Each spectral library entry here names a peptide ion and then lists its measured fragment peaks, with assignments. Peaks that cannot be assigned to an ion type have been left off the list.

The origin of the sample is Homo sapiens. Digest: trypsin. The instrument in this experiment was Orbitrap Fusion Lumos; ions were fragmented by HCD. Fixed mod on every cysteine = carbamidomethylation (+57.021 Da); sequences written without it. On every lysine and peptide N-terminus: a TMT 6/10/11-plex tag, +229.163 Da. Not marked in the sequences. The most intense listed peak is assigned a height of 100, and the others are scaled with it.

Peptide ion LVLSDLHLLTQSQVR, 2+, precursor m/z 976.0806
{230.17, 100} whole tag
{757.46, 93} b5
{343.25, 88} b1
{1194.69, 86} y10
{442.32, 68} b2
{1396.75, 55} y12
{870.55, 47} b6
{1509.84, 46} y13
{1081.61, 46} y9
{555.41, 41} b3
{1007.61, 40} b7
{315.26, 39} a1
{1608.91, 37} y14
{944.55, 33} y8
{967.07, 32} parent-H2O++
{175.12, 29} y1
{831.47, 28} y7
{504.31, 28} b7++
{1309.72, 27} y11
{560.85, 23} b8++
{1120.69, 18} b8
{718.38, 18} y6
{642.44, 17} b4
{414.33, 15} a2
{967.56, 15} parent-NH3++
{110.07, 14} imm(H)
{489.28, 13} y4
{658.91, 13} b10-H2O++
{979.61, 12} a7
{830.49, 11} b13-H2O++
{667.91, 9} b10++
{1233.79, 8} b9
{251.15, 8} int. LH
{775.46, 8} b12++
{364.23, 7} int. LHL
ID confidence: 99%

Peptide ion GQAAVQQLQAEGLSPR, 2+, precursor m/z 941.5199
{557.32, 100} b4
{933.01, 91} parent-NH3++
{529.31, 87} y5
{656.39, 83} b5
{415.25, 64} b2
{912.51, 63} b7
{486.29, 61} b3
{784.45, 57} b6
{1226.65, 57} y11
{230.17, 54} whole tag
{1396.75, 48} y13
{1325.72, 46} y12
{1025.59, 45} b8
{255.14, 45} y2-NH3
{1098.59, 42} y10
{970.53, 36} y9
{1153.65, 36} b9
{272.17, 33} y2
{932.51, 33} parent-H2O++
{1467.79, 32} y14
{387.26, 31} a2
{857.44, 30} y8
{458.29, 25} a3
{287.19, 24} b1
{1353.72, 23} b11
{342.18, 19} y3-NH3
{1224.68, 19} b10
{729.39, 18} y7
{359.20, 18} y3
{628.39, 17} a5
{1209.62, 14} y11-NH3
{658.35, 13} y6
{259.20, 12} a1
{1410.74, 11} b12
{175.12, 9} y1
{884.52, 9} a7
{1523.83, 8} b13
{370.21, 7} int. QQL
ID confidence: 99%

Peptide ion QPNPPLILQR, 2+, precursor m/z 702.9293
{1047.63, 100} y9
{358.23, 55} b1
{230.17, 44} whole tag
{330.23, 39} a1
{836.54, 25} y7
{569.32, 20} b3
{694.42, 15} parent-NH3++
{175.12, 12} y1
{819.51, 12} y7-NH3
{876.51, 9} b6
{989.60, 7} b7
{418.77, 6} y7++
{739.48, 5} y6
{1030.60, 5} y9-NH3
{212.10, 4} int. PN
{421.28, 4} int. PPLI
{950.57, 4} y8
{534.36, 3} int. PPLIL
{303.18, 3} y2
{541.33, 3} a3
{933.56, 3} y8-NH3
{308.20, 3} int. PPL
{285.17, 3} y2-H2O
{416.26, 3} y3
{519.29, 2} int. PNPPL
{1102.68, 2} b8
{286.15, 2} y2-NH3
{632.38, 2} int. PNPPLI
ID confidence: 99%